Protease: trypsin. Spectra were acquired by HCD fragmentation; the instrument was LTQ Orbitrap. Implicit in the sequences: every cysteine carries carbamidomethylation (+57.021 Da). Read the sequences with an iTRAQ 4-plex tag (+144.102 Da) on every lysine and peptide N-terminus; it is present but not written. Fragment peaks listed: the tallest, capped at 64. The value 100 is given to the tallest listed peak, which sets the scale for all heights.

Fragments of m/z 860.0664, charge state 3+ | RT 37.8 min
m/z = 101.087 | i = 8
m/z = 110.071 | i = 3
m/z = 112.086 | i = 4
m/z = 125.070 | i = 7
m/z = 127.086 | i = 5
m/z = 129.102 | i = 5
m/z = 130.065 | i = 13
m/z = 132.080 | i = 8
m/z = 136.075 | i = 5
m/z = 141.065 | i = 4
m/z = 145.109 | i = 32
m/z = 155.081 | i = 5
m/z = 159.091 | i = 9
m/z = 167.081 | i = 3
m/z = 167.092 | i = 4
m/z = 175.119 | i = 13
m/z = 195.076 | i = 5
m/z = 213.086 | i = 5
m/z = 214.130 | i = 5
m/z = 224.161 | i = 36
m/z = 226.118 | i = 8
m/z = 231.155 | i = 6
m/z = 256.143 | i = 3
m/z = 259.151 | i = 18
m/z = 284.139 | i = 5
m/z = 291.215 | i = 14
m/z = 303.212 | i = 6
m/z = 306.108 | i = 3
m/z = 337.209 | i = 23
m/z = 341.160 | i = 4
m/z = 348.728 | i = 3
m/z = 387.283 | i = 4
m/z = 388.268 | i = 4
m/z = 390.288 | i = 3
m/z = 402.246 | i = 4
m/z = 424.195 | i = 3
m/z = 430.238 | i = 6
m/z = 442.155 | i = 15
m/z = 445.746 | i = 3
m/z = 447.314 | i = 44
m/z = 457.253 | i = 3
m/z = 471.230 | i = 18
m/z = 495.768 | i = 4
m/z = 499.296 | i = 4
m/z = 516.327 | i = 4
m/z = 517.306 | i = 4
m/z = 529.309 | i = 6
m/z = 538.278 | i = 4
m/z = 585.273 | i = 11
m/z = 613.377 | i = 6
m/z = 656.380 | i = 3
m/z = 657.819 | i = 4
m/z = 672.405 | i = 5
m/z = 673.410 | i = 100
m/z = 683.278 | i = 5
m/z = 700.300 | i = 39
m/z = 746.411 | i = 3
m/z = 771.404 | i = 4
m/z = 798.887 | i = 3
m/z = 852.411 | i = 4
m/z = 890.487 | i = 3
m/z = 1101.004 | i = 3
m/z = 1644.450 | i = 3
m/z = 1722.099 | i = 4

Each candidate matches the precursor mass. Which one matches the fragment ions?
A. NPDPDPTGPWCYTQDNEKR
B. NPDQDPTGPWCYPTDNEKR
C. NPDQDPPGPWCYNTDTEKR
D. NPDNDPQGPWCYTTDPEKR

Answer: D (NPDNDPQGPWCYTTDPEKR).

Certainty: firm, 99%
Fragment matches: y4 = 673.410, y2 = 447.314, b5 = 700.300, y2^2+ = 224.161, whole tag = 145.109, y4^2+ = 337.209, b1 = 259.151, b3 = 471.230, internal PDND = 442.155, y1 = 175.119, b4 = 585.273, imm. W = 159.091, internal PQ = 226.118, a1 = 231.155, internal PD = 213.086, internal GP = 155.081, internal PW = 284.139, internal GP-CO = 127.086, b5-NH3 = 683.278, imm. Y = 136.075, internal EK = 402.246, y7^2+ = 495.768, internal PEK = 499.296, internal GPW = 341.160, imm. R-NH3 = 112.086, y5-NH3 = 771.404, y4-NH3 = 656.380, internal PW-CO = 256.143, y11^2+ = 798.887